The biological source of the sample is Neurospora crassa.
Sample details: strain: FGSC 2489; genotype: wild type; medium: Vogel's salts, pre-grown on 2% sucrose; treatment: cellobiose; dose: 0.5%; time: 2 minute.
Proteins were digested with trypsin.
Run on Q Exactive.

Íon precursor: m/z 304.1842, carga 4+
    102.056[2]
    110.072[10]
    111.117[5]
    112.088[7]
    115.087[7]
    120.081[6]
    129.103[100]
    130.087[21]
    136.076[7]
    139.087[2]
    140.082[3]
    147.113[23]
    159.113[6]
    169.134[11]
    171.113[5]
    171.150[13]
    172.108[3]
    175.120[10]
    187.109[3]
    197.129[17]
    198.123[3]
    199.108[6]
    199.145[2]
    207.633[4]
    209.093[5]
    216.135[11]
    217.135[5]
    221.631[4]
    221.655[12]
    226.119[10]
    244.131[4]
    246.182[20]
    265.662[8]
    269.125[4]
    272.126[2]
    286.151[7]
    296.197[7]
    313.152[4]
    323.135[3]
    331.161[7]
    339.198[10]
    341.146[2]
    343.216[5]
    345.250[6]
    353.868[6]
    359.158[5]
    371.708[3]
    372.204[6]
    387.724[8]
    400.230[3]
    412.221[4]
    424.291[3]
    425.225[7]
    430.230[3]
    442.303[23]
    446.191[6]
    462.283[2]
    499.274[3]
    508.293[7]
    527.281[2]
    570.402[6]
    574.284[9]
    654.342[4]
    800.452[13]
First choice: VVSKDDKPVVK, 99%
Modified residues: none; Precursor error: -0.1 ppm; Intensity explained: 55%; Backbone bonds with an ion: 8 of 10; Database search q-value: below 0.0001; Protein's organism: Neurospora crassa; Residues whose order the peaks leave open: S3-K4
Ion assignments:
129.103 → y1-18
130.087 → y1-17
147.113 → y1
171.150 → a2
199.145 → b2
221.655 → y4^2+
246.182 → y2
296.197 → internal PVV
313.152 → internal SKD-18
331.161 → internal SKD
339.198 → y9^3+
343.216 → y6^2+
345.250 → y3
359.158 → internal KDD
424.291 → y4-18
430.230 → internal VSKD
442.303 → y4
446.191 → internal SKDD
508.293 → y9^2+
570.402 → y5
800.452 → y7